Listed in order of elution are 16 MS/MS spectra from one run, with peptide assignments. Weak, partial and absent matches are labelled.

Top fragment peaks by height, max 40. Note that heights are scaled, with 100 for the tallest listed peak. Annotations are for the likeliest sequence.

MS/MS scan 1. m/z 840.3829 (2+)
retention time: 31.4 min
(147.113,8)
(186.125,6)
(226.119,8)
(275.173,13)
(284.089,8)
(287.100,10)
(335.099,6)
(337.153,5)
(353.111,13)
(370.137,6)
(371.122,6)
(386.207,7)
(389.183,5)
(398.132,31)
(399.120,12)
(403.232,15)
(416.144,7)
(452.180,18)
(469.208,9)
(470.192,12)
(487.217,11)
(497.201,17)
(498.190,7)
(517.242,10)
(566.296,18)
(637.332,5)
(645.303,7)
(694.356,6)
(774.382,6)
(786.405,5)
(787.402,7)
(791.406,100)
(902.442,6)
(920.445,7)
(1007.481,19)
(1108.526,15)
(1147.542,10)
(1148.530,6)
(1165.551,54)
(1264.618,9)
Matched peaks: y1+ = 147.11, internal-PGA = 226.12, y3+ = 275.17, b3-H2O+ = 284.09, internal-N[+0.9840]GN = 287.10, y4-NH3+ = 386.21, internal-PGAY = 389.18, b4-H2O+ = 398.13, b4-NH3+ = 399.12, y4+ = 403.23, b4+ = 416.14, b5-H2O+ = 497.20, b5-NH3+ = 498.19, internal-PGAYQ = 517.24, y5+ = 566.30, y6+ = 637.33, y7+ = 694.36, y8-NH3+ = 774.38, y8+ = 791.41, y9-H2O+ = 902.44, y9+ = 920.45, y10+ = 1007.48, y11+ = 1108.53, y12-H2O+ = 1147.54, y12-NH3+ = 1148.53, y12+ = 1165.55, y13+ = 1264.62
Peptide candidates:
1. EN[+0.9840]GNVGTSEPGAYQGAK	0.90
Modified residues: deamidation on N2 | Matched intensity: 79% | Bonds covered: 12 of 16 | Species: Zalophus californianus

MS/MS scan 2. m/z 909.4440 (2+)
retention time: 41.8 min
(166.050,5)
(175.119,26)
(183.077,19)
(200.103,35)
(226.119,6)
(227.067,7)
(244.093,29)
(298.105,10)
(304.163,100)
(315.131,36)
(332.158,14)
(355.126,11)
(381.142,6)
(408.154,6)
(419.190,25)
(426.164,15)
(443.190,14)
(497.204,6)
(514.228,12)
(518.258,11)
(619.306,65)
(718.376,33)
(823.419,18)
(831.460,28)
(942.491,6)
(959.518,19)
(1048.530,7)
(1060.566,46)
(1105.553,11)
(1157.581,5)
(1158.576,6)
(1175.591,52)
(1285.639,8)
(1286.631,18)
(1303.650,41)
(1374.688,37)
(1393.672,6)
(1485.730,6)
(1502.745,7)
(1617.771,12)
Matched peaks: y1+ = 175.12, b2-NH3+ = 183.08, b2+ = 200.10, b3-NH3+ = 298.11, b3+ = 315.13, b4-NH3+ = 426.16, b4+ = 443.19, y11+ = 1374.69, y12-NH3+ = 1485.73, y12+ = 1502.75, y13+ = 1617.77
Peptide candidates:
1. AQDQGEKENPM[+15.9949]RELR via the M+1 peak	0.60
2. AQDQGEKENP[+15.9949]MRELR via the M+1 peak	0.15

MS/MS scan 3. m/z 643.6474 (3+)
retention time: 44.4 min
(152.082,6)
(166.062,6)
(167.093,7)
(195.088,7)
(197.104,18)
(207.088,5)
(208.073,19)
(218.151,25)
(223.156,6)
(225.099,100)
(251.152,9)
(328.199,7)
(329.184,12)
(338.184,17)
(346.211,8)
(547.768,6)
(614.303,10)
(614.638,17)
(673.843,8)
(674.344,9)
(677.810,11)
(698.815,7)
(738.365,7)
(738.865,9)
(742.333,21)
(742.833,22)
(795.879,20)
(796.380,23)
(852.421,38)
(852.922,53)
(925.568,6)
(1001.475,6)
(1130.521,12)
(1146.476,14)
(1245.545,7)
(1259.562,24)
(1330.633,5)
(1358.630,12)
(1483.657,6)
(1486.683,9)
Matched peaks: a2+ = 197.10, b2-H2O+ = 207.09, y2+ = 218.15, internal-HL-CO = 223.16, b2+ = 225.10, internal-HL = 251.15, y3-H2O+ = 328.20, y3-NH3+ = 329.18, b3+ = 338.18, y3+ = 346.21, b9++ = 547.77, y15+++ = 614.30, y15+++ 13C = 614.64, y11++ = 673.84, y11++ 13C = 674.34, b11++ = 677.81, y12++ = 738.37, y12++ 13C = 738.87, b12++ = 742.33, b12++ 13C = 742.83, y13++ = 795.88, y13++ 13C = 796.38, y14++ = 852.42, y14++ 13C = 852.92, b12+ = 1483.66
Peptide candidates:
1. SHLDEVREQMEEVQAK via the M+1 peak	0.99
Modified residues: none | Matched intensity: 76% | Bonds covered: 10 of 15 | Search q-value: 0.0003 | Species: Zalophus californianus

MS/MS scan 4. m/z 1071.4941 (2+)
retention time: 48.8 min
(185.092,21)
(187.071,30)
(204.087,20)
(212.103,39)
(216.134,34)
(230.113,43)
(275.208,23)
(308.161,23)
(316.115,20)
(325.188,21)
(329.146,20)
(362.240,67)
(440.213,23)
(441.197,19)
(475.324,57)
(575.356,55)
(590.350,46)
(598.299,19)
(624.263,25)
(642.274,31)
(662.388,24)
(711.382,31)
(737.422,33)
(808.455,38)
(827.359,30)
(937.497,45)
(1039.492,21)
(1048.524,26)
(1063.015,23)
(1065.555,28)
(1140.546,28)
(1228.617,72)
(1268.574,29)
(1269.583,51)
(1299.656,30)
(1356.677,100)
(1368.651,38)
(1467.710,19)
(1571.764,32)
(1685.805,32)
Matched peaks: b4+ = 329.15, y5+ = 575.36, y6+ = 662.39, y11+ = 1268.57, y11+ 13C = 1269.58
Peptide candidates:
1. AAGEESTQVETSC[+57.0215]ESPFLAK via the M+1 peak	0.60

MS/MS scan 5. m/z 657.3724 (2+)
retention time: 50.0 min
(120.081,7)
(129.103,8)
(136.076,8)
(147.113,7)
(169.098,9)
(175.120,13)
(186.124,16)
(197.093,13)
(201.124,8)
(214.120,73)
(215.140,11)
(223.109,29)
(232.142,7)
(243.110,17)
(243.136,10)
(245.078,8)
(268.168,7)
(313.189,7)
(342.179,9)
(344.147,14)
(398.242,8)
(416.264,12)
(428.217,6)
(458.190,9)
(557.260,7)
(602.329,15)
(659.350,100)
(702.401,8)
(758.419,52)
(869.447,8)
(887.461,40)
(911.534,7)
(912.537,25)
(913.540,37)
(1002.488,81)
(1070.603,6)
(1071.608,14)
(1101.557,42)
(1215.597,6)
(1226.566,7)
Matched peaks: y1+ = 175.12, y2+ = 232.14, b6+ = 602.33, y8+ = 912.54, y10+ = 1070.60
Peptide candidates:
1. SRSAVTLPRNGR	0.75

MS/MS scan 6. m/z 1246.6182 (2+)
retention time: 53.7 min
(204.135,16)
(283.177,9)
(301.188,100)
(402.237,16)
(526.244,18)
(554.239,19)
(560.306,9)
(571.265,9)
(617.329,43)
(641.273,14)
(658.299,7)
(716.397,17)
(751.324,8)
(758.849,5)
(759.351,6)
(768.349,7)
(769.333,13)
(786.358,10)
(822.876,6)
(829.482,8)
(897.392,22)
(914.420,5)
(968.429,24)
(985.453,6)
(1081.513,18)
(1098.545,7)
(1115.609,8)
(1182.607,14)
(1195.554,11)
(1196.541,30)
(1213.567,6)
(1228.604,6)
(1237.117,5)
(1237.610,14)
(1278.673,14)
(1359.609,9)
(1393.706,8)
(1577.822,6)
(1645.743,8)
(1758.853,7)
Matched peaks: y2+ = 204.14, y3-H2O+ = 283.18, y3+ = 301.19, y4+ = 402.24, b5-NH3+ = 554.24, y6+ = 560.31, b5+ = 571.27, y7+ = 617.33, b6-NH3+ = 641.27, b6+ = 658.30, y8+ = 716.40, b14-H2O++ = 758.85, b14-H2O++ 13C = 759.35, b7-H2O+ = 768.35, b7-NH3+ = 769.33, b7+ = 786.36, b15-H2O++ = 822.88, y9+ = 829.48, b8-NH3+ = 897.39, b8+ = 914.42, b9-NH3+ = 968.43, b9+ = 985.45, b10-NH3+ = 1081.51, b10+ = 1098.55, y12+ = 1115.61, b11-H2O+ = 1195.55, b11-NH3+ = 1196.54, b11+ = 1213.57, prec-H2O++ = 1237.12, prec-NH3++ = 1237.61, y13+ = 1278.67, b12-NH3+ = 1359.61, y14+ = 1393.71, y16+ = 1577.82, b15-NH3+ = 1645.74
Peptide candidates:
1. QGTFHSQQALDYGTQLVGGTTPGK via the M+1 peak	0.99
Modified residues: none | Matched intensity: 91% | Bonds covered: 15 of 23 | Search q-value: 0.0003 | Species: Zalophus californianus

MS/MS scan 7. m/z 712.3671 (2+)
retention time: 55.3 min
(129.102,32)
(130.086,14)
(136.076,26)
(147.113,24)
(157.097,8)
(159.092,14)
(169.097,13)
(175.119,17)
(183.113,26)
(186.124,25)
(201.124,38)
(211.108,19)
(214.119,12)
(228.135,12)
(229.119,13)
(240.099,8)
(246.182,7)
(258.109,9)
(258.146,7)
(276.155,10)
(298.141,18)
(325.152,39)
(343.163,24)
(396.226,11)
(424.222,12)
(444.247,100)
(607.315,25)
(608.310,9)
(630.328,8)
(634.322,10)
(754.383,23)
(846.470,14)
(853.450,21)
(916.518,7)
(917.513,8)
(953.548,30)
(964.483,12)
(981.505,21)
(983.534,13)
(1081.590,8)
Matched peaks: y1-H2O+ = 129.10, y1-NH3+ = 130.09, imm(Y) = 136.08, y1+ = 147.11, internal-PA = 169.10, internal-VN-CO = 186.12, a2+ = 201.12, b2-H2O+ = 211.11, internal-VN = 214.12, internal-VQ = 228.14, b2+ = 229.12, y2-H2O+ = 258.15, y2+ = 276.16, internal-PAE = 298.14, b3-H2O+ = 325.15, b3+ = 343.16, b4-H2O+ = 424.22, y4+ = 444.25, y5+ = 607.32, y6+ = 754.38, y7+ = 853.45, y8-NH3+ = 964.48, y8+ = 981.51
Peptide candidates:
1. EVNVQVFYPAEK via the M+1 peak	0.99
Modified residues: none | Matched intensity: 72% | Bonds covered: 9 of 11 | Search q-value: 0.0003 | Species: Zalophus californianus

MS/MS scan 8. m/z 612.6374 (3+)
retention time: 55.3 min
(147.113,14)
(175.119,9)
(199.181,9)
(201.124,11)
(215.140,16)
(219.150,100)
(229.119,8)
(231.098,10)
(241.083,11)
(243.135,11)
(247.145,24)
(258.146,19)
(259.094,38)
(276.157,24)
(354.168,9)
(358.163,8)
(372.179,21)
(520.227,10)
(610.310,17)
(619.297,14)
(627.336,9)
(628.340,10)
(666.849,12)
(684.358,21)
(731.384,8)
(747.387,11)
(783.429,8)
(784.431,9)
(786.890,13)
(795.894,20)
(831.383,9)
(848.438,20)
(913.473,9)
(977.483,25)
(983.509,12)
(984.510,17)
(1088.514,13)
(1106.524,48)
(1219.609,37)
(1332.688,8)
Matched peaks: y1+ = 175.12, y5-NH3+ = 610.31, y5+ = 627.34, y5+ 13C = 628.34, y6+ = 684.36, y7+ = 783.43, y7+ 13C = 784.43, y9+ = 983.51, y9+ 13C = 984.51
Peptide candidates:
1. STTTTDMIAEVGPAFHR via the M+2 peak	0.90
Modified residues: none | Matched intensity: 16% | Bonds covered: 5 of 16 | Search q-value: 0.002 | Species: Zalophus californianus

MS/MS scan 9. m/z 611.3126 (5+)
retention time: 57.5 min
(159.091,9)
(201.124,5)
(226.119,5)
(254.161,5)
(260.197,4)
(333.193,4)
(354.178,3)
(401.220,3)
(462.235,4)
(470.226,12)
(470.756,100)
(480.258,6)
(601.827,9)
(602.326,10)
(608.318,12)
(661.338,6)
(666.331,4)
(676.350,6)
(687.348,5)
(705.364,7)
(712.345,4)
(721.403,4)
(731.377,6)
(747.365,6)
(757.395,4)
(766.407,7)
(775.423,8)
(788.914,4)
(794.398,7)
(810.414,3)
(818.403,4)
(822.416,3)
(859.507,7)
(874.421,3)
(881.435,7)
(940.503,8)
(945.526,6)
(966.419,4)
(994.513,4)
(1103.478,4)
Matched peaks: imm(W) = 159.09, internal-PQ = 226.12, internal-PR = 254.16, y2+ = 333.19, internal-PQQ = 354.18, internal-PTGVD = 470.23, y7++ = 470.76, internal-PRPE = 480.26, internal-PRPEQ = 608.32, b12++ = 661.34, y5+ = 687.35, y12++ = 705.36, internal-PRPEQW = 794.40, b15++ = 822.42, y7+ = 940.50
Peptide candidates:
1. MPQQSVLLLHACAHNPTGVDPRPEQWK	0.60

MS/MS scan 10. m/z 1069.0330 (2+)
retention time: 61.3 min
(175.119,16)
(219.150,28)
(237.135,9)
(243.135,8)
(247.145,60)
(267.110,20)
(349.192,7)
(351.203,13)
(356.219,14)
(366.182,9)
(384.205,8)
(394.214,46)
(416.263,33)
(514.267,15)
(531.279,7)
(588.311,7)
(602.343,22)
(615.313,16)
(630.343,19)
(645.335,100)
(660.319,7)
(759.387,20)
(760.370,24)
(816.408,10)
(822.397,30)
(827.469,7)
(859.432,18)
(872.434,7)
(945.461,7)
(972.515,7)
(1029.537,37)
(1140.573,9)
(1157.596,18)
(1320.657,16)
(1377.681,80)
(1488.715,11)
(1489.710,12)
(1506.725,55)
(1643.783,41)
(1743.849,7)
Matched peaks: y1+ = 175.12, a2+ = 219.15, internal-VH = 237.14, b2+ = 247.15, internal-HE = 267.11, internal-VHE = 366.18, internal-FVH = 384.21, b3+ = 394.21, y3+ = 416.26, y4-NH3+ = 514.27, y5+ = 588.31, b5+ = 630.34, y6+ = 645.34, b6+ = 759.39, b7+ = 816.41, y15++ = 822.40, y8+ = 859.43, y17++ = 945.46, y9+ = 972.52, y10+ = 1029.54, y11-NH3+ = 1140.57, y11+ = 1157.60, y12+ = 1320.66, y13+ = 1377.68, y14-H2O+ = 1488.72, y14-NH3+ = 1489.71, y14+ = 1506.73, y15+ = 1643.78
Peptide candidates:
1. VFFVHEGYQGLVDGGDQIR via the M+1 peak	0.99
Modified residues: none | Matched intensity: 84% | Bonds covered: 14 of 18 | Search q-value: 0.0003 | Species: Zalophus californianus

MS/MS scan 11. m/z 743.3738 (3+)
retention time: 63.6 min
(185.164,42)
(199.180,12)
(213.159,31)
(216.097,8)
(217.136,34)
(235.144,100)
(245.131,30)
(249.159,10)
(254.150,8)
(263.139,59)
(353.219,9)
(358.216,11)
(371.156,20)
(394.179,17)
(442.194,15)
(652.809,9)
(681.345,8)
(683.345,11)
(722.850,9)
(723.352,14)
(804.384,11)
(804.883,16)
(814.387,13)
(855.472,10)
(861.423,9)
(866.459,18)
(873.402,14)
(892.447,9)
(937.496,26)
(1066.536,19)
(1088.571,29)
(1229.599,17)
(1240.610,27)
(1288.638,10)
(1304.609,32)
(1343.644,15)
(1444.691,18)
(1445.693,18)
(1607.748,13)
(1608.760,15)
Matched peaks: internal-TN = 216.10, a2+ = 235.14, b2-H2O+ = 245.13, b2+ = 263.14, internal-MLI = 358.22, b3+ = 394.18, y5+ = 681.35, y12++ = 722.85, y12++ 13C = 723.35, y13++ = 804.38, y13++ 13C = 804.88, y7+ = 866.46, y8+ = 937.50, y9+ = 1066.54, y10+ = 1229.60, y11+ = 1343.64, y12+ = 1444.69, y12+ 13C = 1445.69, y13+ = 1607.75, y13+ 13C = 1608.76
Peptide candidates:
1. YVMLIYTNYEAGKEEYLK via the M+1 peak	0.99
Modified residues: none | Matched intensity: 55% | Bonds covered: 10 of 17 | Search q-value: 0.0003

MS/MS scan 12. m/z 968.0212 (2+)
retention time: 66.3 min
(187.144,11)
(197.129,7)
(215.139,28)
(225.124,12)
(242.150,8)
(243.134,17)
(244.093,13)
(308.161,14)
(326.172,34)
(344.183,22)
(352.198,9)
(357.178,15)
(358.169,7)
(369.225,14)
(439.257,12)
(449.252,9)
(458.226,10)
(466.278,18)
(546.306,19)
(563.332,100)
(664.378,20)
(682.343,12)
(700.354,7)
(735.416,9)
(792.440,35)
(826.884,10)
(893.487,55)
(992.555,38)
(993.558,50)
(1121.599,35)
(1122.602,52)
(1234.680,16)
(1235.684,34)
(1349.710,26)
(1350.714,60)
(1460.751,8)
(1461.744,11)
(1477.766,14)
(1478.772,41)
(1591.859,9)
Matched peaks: a2+ = 215.14, b2-H2O+ = 225.12, internal-LQ = 242.15, b2+ = 243.13, internal-QD = 244.09, b3-H2O+ = 326.17, b3+ = 344.18, y3-NH3+ = 352.20, internal-LQD = 357.18, y3+ = 369.23, b4-H2O+ = 439.26, y4-NH3+ = 449.25, internal-TLQD = 458.23, y4+ = 466.28, y5-NH3+ = 546.31, y5+ = 563.33, y6+ = 664.38, b6-H2O+ = 682.34, b6+ = 700.35, y7+ = 735.42, y8+ = 792.44, y9+ = 893.49, y10+ = 992.56, y10+ 13C = 993.56, y11+ = 1121.60, y11+ 13C = 1122.60, y12+ = 1234.68, y12+ 13C = 1235.68, y13+ = 1349.71, y13+ 13C = 1350.71, y14-NH3+ = 1460.75, y14-NH3+ 13C = 1461.74, y14+ = 1477.77, y14+ 13C = 1478.77
Peptide candidates:
1. ELTLQDLEVTGATPPPPR via the M+1 peak	0.99
Modified residues: none | Matched intensity: 94% | Bonds covered: 14 of 17 | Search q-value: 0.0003 | Species: Zalophus californianus

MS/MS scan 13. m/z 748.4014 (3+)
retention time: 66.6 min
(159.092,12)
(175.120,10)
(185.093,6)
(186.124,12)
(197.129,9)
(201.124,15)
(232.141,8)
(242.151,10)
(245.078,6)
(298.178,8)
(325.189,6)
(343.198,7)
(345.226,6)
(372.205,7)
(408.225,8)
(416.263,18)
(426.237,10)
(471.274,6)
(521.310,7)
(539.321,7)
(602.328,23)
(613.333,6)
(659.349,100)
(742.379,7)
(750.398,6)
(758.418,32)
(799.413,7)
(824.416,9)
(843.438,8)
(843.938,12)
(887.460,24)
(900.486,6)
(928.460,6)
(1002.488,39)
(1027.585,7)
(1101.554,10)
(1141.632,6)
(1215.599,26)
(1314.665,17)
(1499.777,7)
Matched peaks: imm(W) = 159.09, y1+ = 175.12, internal-GK = 186.12, internal-VT = 201.12, y2+ = 232.14, b3+ = 242.15, internal-DE = 245.08, b4-H2O+ = 325.19, b4+ = 343.20, y3+ = 345.23, internal-WGK = 372.21, y4+ = 416.26, b5-H2O+ = 426.24, internal-WGKV = 471.27, b6-H2O+ = 539.32, y6+ = 602.33, y7+ = 659.35, y15++ = 750.40, y8+ = 758.42, y16++ = 843.44, y16++ 13C = 843.94, y9+ = 887.46, y10+ = 1002.49, y11+ = 1101.55, b11+ = 1141.63, y12+ = 1215.60, y13+ = 1314.67, y15+ = 1499.78
Peptide candidates:
1. AAVTTLWGKVNVDEVGGEALGR via the M+1 peak	0.99
Modified residues: none | Matched intensity: 84% | Bonds covered: 16 of 21 | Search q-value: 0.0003 | Species: Zalophus californianus

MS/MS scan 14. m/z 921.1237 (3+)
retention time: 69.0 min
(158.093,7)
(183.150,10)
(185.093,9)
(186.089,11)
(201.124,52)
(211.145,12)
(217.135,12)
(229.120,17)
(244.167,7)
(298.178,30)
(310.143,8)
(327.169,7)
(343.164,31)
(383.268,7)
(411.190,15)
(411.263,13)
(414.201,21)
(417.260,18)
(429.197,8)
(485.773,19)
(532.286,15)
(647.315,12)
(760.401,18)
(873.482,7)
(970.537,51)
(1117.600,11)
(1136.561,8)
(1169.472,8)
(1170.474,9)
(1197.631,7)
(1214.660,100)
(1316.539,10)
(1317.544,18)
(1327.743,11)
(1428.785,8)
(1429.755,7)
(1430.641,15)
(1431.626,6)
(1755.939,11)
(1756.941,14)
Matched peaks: y1-NH3+ = 158.09, internal-LP-CO = 183.15, internal-NA = 186.09, a2+ = 201.12, internal-LP = 211.15, b2+ = 229.12, b3+ = 343.16, b4+ = 414.20, y3+ = 417.26, y8++ = 485.77, y4+ = 532.29, y5+ = 647.32, y6+ = 760.40, y7+ = 873.48, y8+ = 970.54, y9+ = 1117.60, y10-NH3+ = 1197.63, y10+ = 1214.66, y11+ = 1327.74, y12+ = 1428.79, y15+ = 1755.94, y15+ 13C = 1756.94
Peptide candidates:
1. DINAYNGQEPTETLPFPIIDDKNR via the M+1 peak	0.85
2. DINAYN[+0.9840]GQEPTETLPFPIIDDKNR	0.10
Modified residues: none | Matched intensity: 70% | Bonds covered: 14 of 23 | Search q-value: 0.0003 | Species: Zalophus californianus

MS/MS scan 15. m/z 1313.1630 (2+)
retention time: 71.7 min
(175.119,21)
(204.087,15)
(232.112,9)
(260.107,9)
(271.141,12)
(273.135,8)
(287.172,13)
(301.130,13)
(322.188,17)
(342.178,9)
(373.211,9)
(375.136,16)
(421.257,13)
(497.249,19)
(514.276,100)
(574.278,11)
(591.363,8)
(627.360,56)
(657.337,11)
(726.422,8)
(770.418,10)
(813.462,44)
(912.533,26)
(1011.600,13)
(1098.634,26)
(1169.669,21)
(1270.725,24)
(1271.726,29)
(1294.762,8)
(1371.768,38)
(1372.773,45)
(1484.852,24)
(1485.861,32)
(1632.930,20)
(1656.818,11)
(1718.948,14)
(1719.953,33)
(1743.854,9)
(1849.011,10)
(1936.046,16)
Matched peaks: y1+ = 175.12, internal-VC[+57.0215]-CO = 232.11, internal-VC[+57.0215] = 260.11, internal-SVVS = 373.21, internal-C[+57.0215]VD = 375.14, y4-NH3+ = 497.25, y4+ = 514.28, y5+ = 627.36, y6+ = 726.42, y7+ = 813.46, y8+ = 912.53, y9+ = 1011.60, y10+ = 1098.63, y11+ = 1169.67, y12+ = 1270.73, y12+ 13C = 1271.73, y13+ = 1371.77, y13+ 13C = 1372.77, y14+ = 1484.85, y14+ 13C = 1485.86, y16+ = 1718.95, y16+ 13C = 1719.95
Peptide candidates:
1. ASGVC[+57.0215]VDSESFLTTASVVSVLPQNR via the M+2 peak	0.99
Modified residues: carbamidomethylation on C5 | Matched intensity: 74% | Bonds covered: 13 of 24 | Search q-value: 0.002 | Species: Zalophus californianus

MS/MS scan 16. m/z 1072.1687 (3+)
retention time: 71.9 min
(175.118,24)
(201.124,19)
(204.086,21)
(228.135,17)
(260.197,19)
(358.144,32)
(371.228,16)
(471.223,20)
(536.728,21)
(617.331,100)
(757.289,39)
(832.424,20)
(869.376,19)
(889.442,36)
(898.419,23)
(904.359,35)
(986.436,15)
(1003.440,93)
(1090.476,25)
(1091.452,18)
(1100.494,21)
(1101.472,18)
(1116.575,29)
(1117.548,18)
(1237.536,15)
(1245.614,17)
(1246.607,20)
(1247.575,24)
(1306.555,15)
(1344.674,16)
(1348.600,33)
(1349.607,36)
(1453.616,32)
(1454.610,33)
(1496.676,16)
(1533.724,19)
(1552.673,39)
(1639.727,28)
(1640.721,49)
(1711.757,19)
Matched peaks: internal-VQ = 228.14, y2+ = 260.20, internal-PME = 358.14, y3-H2O+ = 371.23, b10-H2O++ = 536.73, y5+ = 617.33, b7+ = 757.29, y7+ = 832.42, b16++ = 869.38, y8+ = 889.44, b8+ = 904.36, b9+ = 1003.44, b10+ = 1090.48, y10+ = 1116.58, b11+ = 1237.54, y11+ = 1245.61, y11+ 13C = 1246.61, b12-H2O+ = 1306.56, y12+ = 1344.67, b13+ = 1453.62, b13+ 13C = 1454.61, b14+ = 1552.67
Peptide candidates:
1. HGFENGDFVSFSEVQGMVELNGSQPMEIK via the M+2 peak	0.95
Modified residues: none | Matched intensity: 62% | Bonds covered: 15 of 28 | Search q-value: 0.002 | Species: Zalophus californianus

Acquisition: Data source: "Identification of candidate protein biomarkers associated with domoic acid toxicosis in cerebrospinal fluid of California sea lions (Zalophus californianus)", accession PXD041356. Sampled organism(s): Zalophus californianus. The digesting enzyme was trypsin. Spectra from Orbitrap Fusion Lumos.